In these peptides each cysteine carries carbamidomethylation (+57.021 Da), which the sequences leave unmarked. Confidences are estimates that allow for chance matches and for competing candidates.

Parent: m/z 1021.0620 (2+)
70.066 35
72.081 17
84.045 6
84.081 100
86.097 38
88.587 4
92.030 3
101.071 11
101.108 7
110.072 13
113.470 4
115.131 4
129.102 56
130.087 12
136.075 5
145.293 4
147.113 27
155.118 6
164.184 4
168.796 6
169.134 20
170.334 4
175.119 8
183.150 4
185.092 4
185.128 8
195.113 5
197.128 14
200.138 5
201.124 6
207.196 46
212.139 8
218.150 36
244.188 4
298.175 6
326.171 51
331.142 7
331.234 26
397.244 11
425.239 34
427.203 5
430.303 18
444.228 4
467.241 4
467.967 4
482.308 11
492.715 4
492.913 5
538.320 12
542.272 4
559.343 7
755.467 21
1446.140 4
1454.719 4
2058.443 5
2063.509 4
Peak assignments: {"70.07": "imm. P", "72.08": "imm. V", "84.05": "imm. E-H2O", "84.08": "imm. K-NH3", "86.10": "imm. L/I", "101.07": "imm. Q", "101.11": "a1", "110.07": "imm. H", "129.10": "y1-H2O", "130.09": "y1-NH3", "147.11": "y1", "200.14": "y2-H2O", "201.12": "y2-NH3", "212.14": "b2-H2O", "218.15": "y2", "298.18": "int. TVP", "326.17": "int. PVE", "331.14": "int. MQA", "331.23": "y3", "397.24": "int. TVPV", "425.24": "int. VPVE", "430.30": "y4", "444.23": "int. MQAL", "538.32": "int. PVEVL", "542.27": "b5-H2O", "559.34": "y5", "755.47": "y7"}
Possible identities:
1. KTMQALEFHTVPVEVLAK	very likely, 90%
Molecular formula: C93H153N23O26S | Mass error: +0.8 ppm | Bonds covered: 6 of 17 | Organism: Mus musculus | Measured neutral mass: 2040.109 Da

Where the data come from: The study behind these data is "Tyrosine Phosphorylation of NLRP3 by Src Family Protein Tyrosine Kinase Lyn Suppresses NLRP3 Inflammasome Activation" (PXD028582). organism=Mus musculus. Proteolysis was carried out with trypsin. The mass spectrometer used for acquisition was Q Exactive HF.